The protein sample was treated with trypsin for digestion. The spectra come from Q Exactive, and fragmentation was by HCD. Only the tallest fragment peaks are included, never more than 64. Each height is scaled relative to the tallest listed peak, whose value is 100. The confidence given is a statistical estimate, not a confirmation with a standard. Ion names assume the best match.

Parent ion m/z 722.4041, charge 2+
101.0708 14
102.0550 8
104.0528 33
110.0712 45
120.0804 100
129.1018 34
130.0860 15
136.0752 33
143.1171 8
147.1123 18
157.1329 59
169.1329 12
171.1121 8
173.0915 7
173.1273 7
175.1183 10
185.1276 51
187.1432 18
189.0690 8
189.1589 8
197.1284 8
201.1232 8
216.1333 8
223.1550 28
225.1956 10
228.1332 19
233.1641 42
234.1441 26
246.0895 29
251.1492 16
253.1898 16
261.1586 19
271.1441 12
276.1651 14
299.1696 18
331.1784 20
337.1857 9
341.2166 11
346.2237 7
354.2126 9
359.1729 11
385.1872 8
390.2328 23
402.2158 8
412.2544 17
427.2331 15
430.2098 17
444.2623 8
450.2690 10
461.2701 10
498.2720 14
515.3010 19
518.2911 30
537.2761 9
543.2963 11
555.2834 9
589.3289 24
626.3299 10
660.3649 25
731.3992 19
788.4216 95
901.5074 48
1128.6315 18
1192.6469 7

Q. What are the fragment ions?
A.
| m/z | ion |
|---|---|
| 147.1123 | y1 |
| 234.1441 | y2 |
| 390.2328 | y4 |
| 461.2701 | y5 |
| 518.2911 | y6 |
| 589.3289 | y7 |
| 660.3649 | y8 |
| 731.3992 | y9 |
| 788.4216 | y10 |
| 901.5074 | y11 |
| 1128.6315 | y14 |
| 185.1276 | b2 |
| 430.2098 | b5 |
| 543.2963 | b6 |
| 129.1018 | y1-H2O |
| 130.0860 | y1-NH3 |
| 216.1333 | y2-H2O |
| 1192.6469 | b15-H2O |
| 157.1329 | a2 |
| 402.2158 | a5 |
| 515.3010 | a6 |
| 143.1171 | int. GL-CO |
| 171.1121 | int. GL |
| 189.0690 | int. MG |
| 228.1332 | int. GGL |
| 246.0895 | int. MGG |
| 341.2166 | int. GGLL |
| 359.1729 | int. LMGG |
| 104.0528 | immonium M |

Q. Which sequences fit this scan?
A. ALMGGLLGAAAGAGVSK
Estimated confidence: near certain

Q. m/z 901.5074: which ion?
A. At m/z 901.5074: y11, corresponding to the last 11 residues (LGAAAGAGVSK), charge 1+.